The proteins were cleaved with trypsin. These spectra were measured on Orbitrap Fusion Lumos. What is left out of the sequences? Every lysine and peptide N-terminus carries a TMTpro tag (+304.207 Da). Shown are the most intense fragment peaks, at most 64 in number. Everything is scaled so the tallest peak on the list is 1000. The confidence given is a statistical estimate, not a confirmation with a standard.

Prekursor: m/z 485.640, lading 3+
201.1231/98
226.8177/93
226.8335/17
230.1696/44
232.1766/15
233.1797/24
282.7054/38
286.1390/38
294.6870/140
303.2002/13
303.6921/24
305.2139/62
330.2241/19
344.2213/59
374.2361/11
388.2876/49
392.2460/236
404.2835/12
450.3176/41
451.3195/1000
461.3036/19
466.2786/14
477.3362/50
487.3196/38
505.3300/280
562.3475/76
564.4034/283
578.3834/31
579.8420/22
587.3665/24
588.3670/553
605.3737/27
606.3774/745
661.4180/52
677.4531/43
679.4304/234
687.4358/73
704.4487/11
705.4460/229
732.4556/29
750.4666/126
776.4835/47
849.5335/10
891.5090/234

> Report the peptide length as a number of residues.
The peptide has 8 residues.

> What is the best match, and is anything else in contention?
SITVADLK, 99%

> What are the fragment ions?
451.3195,y1 +K
564.4034,y2 +L
282.7054,y2++
679.4304,y3 +D
750.4666,y4 +A
849.5335,y5 +V
392.2460,b1 +S
505.3300,b2 +I
606.3774,b3 +T
705.4460,b4 +V
776.4835,b5 +A
891.5090,b6 +D
661.4180,y3-H2O
732.4556,y4-H2O
487.3196,b2-H2O
588.3670,b3-H2O
687.4358,b4-H2O
477.3362,a2
578.3834,a3
677.4531,a4
201.1231,int. TV
286.1390,int. VAD
305.2139,cleaved tag

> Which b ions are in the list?
b1, b2, b3, b4, b5 and b6.

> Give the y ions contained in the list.
y1, y2, y3, y4 and y5.

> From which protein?
Phosphate-binding protein (pstS, Q6MMH3), residues 120 to 127.

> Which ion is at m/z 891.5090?
The signal at m/z 891.5090 corresponds to b6, namely the first 6 residues (SITVAD), charge 1+.